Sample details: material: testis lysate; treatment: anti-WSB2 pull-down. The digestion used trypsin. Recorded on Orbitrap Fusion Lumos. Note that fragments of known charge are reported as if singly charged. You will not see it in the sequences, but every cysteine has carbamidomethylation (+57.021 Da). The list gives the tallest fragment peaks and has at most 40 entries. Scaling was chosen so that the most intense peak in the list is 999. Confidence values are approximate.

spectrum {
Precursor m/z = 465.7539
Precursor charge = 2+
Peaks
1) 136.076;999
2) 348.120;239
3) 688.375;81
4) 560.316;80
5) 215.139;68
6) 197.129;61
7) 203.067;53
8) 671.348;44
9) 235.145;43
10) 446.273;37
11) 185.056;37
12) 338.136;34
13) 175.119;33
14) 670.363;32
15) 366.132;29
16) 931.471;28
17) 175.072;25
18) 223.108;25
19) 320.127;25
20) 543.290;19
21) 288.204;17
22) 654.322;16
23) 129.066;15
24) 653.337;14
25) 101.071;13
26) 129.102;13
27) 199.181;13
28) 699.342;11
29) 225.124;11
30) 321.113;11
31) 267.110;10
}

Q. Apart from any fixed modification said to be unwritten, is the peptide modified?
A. The answer is no.

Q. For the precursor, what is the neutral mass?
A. 929.493 Da, calculated as (m/z − 1.00728) × 2.

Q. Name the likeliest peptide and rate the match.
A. EIQNGTLR [very high]

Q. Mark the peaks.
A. 101.071 Q immonium, 175.119 y_1, 215.139 a_2, 225.124 b_2-H2O, 288.204 y_2, 446.273 y_4, 543.290 y_5-NH3, 560.316 y_5, 670.363 y_6-H2O, 671.348 y_6-NH3, 688.375 y_6

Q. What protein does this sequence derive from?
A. Kinectin (Ktn1, Q61595, Mus musculus), residues 66 to 73.

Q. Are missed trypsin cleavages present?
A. None present.

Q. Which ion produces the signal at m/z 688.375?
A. m/z 688.375 is y_6: the last 6 residues (QNGTLR), charge 1+.